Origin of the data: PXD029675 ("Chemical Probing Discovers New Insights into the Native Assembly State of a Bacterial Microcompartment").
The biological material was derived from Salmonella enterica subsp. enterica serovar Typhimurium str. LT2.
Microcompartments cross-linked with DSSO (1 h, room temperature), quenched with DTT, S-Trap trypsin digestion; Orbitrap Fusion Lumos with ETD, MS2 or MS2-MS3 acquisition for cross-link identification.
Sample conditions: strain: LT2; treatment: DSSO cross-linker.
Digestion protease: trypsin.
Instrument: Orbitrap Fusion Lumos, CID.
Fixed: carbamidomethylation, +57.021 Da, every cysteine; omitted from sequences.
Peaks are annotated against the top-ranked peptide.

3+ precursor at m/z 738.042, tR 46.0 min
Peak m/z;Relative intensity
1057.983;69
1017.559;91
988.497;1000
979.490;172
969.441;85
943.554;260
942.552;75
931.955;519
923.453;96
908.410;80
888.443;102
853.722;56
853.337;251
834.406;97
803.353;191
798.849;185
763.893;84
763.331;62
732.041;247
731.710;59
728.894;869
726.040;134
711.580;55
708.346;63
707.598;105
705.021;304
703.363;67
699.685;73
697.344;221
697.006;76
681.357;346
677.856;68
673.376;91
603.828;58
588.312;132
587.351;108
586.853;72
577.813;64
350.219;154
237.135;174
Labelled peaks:
| m/z | ion |
|---|---|
| 1017.559 | y9 |
| 577.813 | y10^2 +H |
| 888.443 | y15^2 |
| 931.955 | y16^2 +S |
| 988.497 | y17^2 +L |
| 705.021 | y18^3 +H |
| 237.135 | b2 +VH |
| 350.219 | b3 +L |
| 979.490 | y17-18^2 |
| 732.041 | precursor-18^3 |
Potential peptides:
#1 VHLSSYFSHHTAEELSLVR (confidence 90%)
Bonds covered: 6 of 18; Order not fixed by the main ion series: S5-H9, T11-R19